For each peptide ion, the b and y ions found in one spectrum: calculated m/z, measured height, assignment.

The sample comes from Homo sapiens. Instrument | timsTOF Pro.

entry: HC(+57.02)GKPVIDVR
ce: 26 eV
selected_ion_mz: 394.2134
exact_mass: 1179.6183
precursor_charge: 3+
       M/Z     height        ion
   601.367      100.0         y5
   389.214       81.9         y3
   698.420       75.5         y6
   349.713       67.0       y6++
   274.187       52.6         y2
   298.097       52.6         b2
   679.334       51.6         b6
   502.298       51.1         y4
   483.213       46.8         b4
   883.536       44.1         y8
   355.118       26.6         b3

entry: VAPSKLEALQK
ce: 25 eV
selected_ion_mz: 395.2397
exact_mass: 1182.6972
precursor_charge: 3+
       M/Z     height        ion
   507.303      100.0       y9++
   701.419       96.9         y6
   415.261       82.3       y7++
   588.335       75.4         y5
   829.514       72.3         y7
   459.293       70.0         y4
   388.255       60.8         y3
   916.546       59.2         y8
   458.777       43.1       y8++

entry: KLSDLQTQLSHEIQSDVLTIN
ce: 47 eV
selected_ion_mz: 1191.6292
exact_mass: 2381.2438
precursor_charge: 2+
       M/Z     height        ion
   444.245      100.0         b4
   460.277       88.7         y4
  1027.578       84.5         b9
   914.494       71.8         b8
  1131.589       66.2        y10
   889.463       14.1         y8

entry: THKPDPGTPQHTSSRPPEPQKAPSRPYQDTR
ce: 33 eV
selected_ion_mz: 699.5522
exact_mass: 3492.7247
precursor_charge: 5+
       M/Z     height        ion
   466.235      100.0       b9++
   772.402       65.6      y13++
   239.114       56.7         b2
   649.318       49.7      b12++
   367.209       45.2         b3
   733.363       40.1         b7
   276.167       36.3         y2
   579.289       12.7         b5

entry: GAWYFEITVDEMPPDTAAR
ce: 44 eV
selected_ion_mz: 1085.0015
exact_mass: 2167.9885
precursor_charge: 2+
       M/Z     height        ion
   727.373      100.0         y7
   478.208       73.9         b4
  1201.552       51.4        y11
   315.145       47.2         b3
   754.320       47.2         b6
  1067.520       45.8         b9
   625.277       41.6         b5
   867.404       41.6         b7
   987.456       41.6         y9
   858.414       34.5         y8
   968.451       31.7         b8
  1102.483       17.6        y10
  1302.599       17.6        y12
   418.241       15.5         y4
  1311.589       14.1        b11
  1415.683       14.1        y13

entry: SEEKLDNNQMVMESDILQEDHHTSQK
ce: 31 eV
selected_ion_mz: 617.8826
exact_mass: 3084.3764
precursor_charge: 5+
       M/Z     height        ion
   611.794      100.0      y10++
   769.366       83.1      y13++
   595.261       74.6      b10++
   833.887       66.9      y14++
   852.396       55.4         y7
  1109.497       50.8         y9
   737.369       48.5         y6
   930.416       44.6         b8
   587.304       34.6         b5
   899.407       13.8      y15++

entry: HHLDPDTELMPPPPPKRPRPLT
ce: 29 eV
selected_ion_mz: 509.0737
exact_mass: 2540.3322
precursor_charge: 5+
       M/Z     height        ion
   628.385      100.0      y11++
   503.236       97.0         b4
   579.859       76.8      y10++
   676.912       72.7      y12++
  1255.763       66.7        y11
   275.125       64.6         b2
   964.605       64.6         y8
   945.406       61.6         b8
   715.316       56.5         b6
   434.280       55.6       y7++
   971.533       44.4      y17++
  1058.490       36.4         b9
   531.333        9.1       y9++

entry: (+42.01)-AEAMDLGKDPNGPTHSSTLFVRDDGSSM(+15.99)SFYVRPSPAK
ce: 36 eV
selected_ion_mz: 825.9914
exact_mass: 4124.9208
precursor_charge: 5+
       M/Z     height        ion
   765.375      100.0      y14++
  1081.520       82.9      y19++
   314.135       70.0         b3
   917.520       67.1         y8
   973.430       67.1         b9
   560.202       59.3         b5
   499.287       55.0         y5
   832.373       49.3      b16++
  1184.525       45.0        b11
   754.457       43.6         y7
   445.175       41.4         b4
  1151.621       33.6        y10
   243.098       31.4         b2
   730.308       27.1         b7
   655.389       26.4         y6
  1531.677       22.1      b29++

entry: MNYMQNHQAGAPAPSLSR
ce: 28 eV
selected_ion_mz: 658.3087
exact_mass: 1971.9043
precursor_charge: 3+
       M/Z     height        ion
   559.320      100.0         y5
   727.410       95.7         y7
   717.366       73.6      y14++
   588.240       68.3      b10++
   864.418       64.0      y16++
   596.315       63.4      y12++
   280.164       60.7       y5++
   630.357       57.5         y6
   782.886       55.4      y15++
   246.091       51.1         b2
   364.208       49.5       y7++
   524.210       46.2       b8++
   668.253       45.2         b5
   919.355       44.1         b7
   409.154       40.3         b3
   707.803       38.2      b13++
   921.439       36.5      y17++
   375.235       35.5         y3
  1246.509       34.4        b11
   856.388       33.3      b16++
   559.729       32.8       b9++
   798.447       31.2         y8
   926.505       25.8        y10
  1118.451       25.3         b9
  1054.564       23.1        y11
   623.758       22.0      b11++
   855.468       16.7         y9

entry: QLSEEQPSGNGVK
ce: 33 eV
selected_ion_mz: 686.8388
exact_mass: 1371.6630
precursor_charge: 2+
       M/Z     height        ion
   658.352      100.0         y7
   242.150       40.1         b2
   561.299       40.1         y6
   474.267       34.7         y5
   587.267       32.1         b5
   915.453       32.1         y9
   329.182       30.3         b3
   458.225       27.4         b4
  1131.528       24.8        y11
  1044.496       18.6        y10
   417.246       18.2         y4
  1244.612       16.8        y12
   786.410        3.6         y8

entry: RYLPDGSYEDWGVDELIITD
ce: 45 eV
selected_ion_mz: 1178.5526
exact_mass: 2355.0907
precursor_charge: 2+
       M/Z     height        ion
   235.092      100.0         y2
   433.256      100.0         b3
   702.357       85.7         b6
   461.261       80.4         y4
   645.336       74.1         b5
  1081.495       61.6         b9
   320.172       58.9         b2
   348.177       56.2         y3
   574.345       55.4         y5
   789.389       53.6         b7
  1196.522       53.6        b10
   952.452       50.9         b8
   703.387       42.8         y6
  1567.716       33.9        y13
   818.414       25.0         y7
   974.504       18.8         y9